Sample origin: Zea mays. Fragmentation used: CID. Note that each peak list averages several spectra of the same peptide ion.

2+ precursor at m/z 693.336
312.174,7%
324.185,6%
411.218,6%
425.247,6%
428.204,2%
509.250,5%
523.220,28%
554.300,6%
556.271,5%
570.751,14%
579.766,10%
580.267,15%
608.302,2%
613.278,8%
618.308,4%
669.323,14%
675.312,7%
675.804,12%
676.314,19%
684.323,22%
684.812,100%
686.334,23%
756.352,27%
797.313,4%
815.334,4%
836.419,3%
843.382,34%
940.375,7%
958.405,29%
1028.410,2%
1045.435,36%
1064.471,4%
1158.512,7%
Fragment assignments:
312.17 → y2
425.25 → y3
554.30 → y4
669.32 → y5
756.35 → y6
843.38 → y7
958.41 → y8
1045.44 → y9
523.22 → y9^2
1158.51 → y10
579.77 → y10^2
1028.41 → y9-17
570.75 → y10-18^2
324.19 → b3-17
411.22 → b4-17
613.28 → b6-17
815.33 → b8-17
684.32 → prec-18^2
684.81 → prec-17^2
Ranked matches:
  QVLSDSSDEIHR [confident]
Modifications: none; Monoisotopic mass: 1384.6583 Da; Bond coverage: 9 of 11; Residues whose order the peaks leave open: Q1-V2, H11-R12